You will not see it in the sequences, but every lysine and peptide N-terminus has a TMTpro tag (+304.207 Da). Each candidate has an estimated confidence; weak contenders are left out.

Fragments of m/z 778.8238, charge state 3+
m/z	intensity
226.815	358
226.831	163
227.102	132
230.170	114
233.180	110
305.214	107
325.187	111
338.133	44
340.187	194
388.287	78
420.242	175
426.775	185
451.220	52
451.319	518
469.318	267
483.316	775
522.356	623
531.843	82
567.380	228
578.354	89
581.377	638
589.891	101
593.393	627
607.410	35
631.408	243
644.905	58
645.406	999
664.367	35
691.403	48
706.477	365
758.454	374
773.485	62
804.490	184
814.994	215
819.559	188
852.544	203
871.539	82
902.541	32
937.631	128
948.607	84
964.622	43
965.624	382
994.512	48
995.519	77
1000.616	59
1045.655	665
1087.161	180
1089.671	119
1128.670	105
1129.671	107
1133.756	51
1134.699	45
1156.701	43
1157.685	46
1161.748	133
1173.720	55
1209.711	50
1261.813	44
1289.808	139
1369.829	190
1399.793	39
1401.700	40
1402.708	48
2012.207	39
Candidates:
1. DKIPVQPELLAAK [99%]
PTMs: only the fixed ones
Elemental formula: C89[13C]21H187N19[15N]6O28
Monoisotopic mass: 2333.4504 Da
Bond coverage: 12 of 12
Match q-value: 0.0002
Source protein: Uncharacterized protein (Bd0082, Q6MRJ7)
Position in protein: 203-215
Protein's organism: Bdellovibrio bacteriovorus
Neutral mass: 2333.450 Da
Residues the ladder does not order: none
Labelled peaks:
int PE 227.102
intact tag 305.214
int PVQ 325.187
int PEL 340.187
b(1) 420.242
b(2)^2 426.775
y(1) 451.319
b(3)^2 483.316
y(2) 522.356
b(4)^2 531.843
y(8)-H2O^2 578.354
b(5)^2 581.377
y(3) 593.393
b(6)^2 645.406
int PVQPEL 664.367
y(4) 706.477
b(8)^2 758.454
b(9)^2 814.994
y(5) 819.559
b(2) 852.544
b(10)^2 871.539
a(3) 937.631
y(6) 948.607
b(3) 965.624
y(7) 1045.655
a(5) 1133.756
b(5) 1161.748
y(8) 1173.720
a(6) 1261.813
b(6) 1289.808
y(10) 1369.829

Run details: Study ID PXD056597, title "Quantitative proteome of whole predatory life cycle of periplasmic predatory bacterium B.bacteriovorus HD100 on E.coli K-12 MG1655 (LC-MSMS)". organism=Bdellovibrio bacteriovorus HD100. Recorded for this sample: strain: HD100 and K-12 MG1655; material: cell pellet; genotype: wild type; medium: Ca/HEPES buffer. The digestion used trypsin. Spectrometer: Orbitrap Fusion Lumos.